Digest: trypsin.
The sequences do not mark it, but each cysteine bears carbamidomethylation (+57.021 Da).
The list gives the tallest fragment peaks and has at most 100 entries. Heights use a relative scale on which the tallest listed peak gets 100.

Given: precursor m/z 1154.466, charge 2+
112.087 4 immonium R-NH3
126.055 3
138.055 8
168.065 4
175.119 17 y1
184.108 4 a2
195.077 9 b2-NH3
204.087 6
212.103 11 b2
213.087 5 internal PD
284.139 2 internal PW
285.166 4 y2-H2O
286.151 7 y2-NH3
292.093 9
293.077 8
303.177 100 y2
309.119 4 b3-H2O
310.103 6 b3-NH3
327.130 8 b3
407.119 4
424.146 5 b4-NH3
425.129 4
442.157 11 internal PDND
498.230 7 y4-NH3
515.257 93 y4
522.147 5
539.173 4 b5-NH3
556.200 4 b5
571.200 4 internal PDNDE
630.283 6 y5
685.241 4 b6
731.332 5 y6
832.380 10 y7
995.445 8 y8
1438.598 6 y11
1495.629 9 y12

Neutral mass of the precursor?
2306.917 Da = 2 × (m/z − 1.00728).

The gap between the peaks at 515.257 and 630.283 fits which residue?
The residue mass of aspartate (D) is 115.027, which matches the gap of 115.026.

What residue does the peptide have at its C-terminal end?
Residue: arginine (R).

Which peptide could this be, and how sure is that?
NPDNDEQGPWCYTTDPDQR - confident, 98%

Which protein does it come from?
Plasminogen (Plg, Q01177), residues 154 to 172.